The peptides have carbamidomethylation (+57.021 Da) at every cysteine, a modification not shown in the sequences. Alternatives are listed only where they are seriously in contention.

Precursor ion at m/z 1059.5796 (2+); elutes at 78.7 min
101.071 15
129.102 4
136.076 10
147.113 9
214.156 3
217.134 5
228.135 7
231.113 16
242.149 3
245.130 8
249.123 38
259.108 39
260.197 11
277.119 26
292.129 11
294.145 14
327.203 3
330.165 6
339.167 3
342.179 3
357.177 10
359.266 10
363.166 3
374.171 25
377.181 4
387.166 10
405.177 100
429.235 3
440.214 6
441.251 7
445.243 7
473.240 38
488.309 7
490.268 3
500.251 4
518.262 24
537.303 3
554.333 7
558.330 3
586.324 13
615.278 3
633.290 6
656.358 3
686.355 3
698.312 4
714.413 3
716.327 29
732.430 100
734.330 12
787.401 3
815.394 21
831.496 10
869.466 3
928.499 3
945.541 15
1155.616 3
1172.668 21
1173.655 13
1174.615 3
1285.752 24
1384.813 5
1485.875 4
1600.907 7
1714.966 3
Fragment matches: 147.113 y1 | 260.197 y2 | 359.266 y3 | 488.309 y4 | 732.430 y6 | 831.496 y7 | 945.541 y8 | 1172.668 y10 | 1285.752 y11 | 1384.813 y12 | 1485.875 y13 | 1600.907 y14 | 277.119 b2 | 405.177 b3 | 518.262 b4 | 633.290 b5 | 734.330 b6 | 129.102 y1-H2O | 714.413 y6-H2O | 259.108 b2-H2O | 387.166 b3-H2O | 500.251 b4-H2O | 615.278 b5-H2O | 716.327 b6-H2O | 815.394 b7-H2O | 1155.616 b10-H2O | 249.123 a2 | 377.181 a3 | 490.268 a4 | 214.156 int(QI-CO) | 217.134 int(PF-CO) | 228.135 int(IN) | 242.149 int(QI) | 245.130 int(PF) | 292.129 int(YQ) | 327.203 int(VIN) | 330.165 int(IDT) | 342.179 int(NLN) | 357.177 int(QID) | 374.171 int(PFE) | 429.235 int(IDTV) | 473.240 int(VPFE) | 586.324 int(PFEVI) | 101.071 Imm-Q | 136.076 Imm-Y
Rank 1: (+42.01)-AYQIDTVINLNVPFEVIK
Posterior probability: 0.85
Alternatives: none close
Modified residues: acetylation on the N-terminus
Molecular formula: C99H156N22O29
Mass error: +1.8 ppm
Explained intensity: 87%
Backbone bonds with an ion: 14 of 17
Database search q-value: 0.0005
Protein: GTP:AMP phosphotransferase AK3, mitochondrial (AK3, Q9UIJ7)
Organism: Homo sapiens
Observed mass: 2117.145 Da
Order not shown by the fragments: A1-Y2, N9-L10, P13-F14

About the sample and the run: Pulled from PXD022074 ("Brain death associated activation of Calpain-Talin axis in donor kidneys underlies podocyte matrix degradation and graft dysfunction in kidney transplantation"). Sample: Homo sapiens. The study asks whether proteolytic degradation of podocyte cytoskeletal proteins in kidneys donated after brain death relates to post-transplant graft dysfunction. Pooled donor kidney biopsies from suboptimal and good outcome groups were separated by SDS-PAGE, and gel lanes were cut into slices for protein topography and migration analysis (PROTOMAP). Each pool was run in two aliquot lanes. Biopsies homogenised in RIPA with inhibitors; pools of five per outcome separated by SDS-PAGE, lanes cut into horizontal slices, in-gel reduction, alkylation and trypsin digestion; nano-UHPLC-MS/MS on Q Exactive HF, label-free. Sample conditions: run type: fraction series; material: kidney cortex biopsy, pooled; fraction: gel slice 19. The proteins underwent trypsin digestion. Instrument: Q Exactive HF.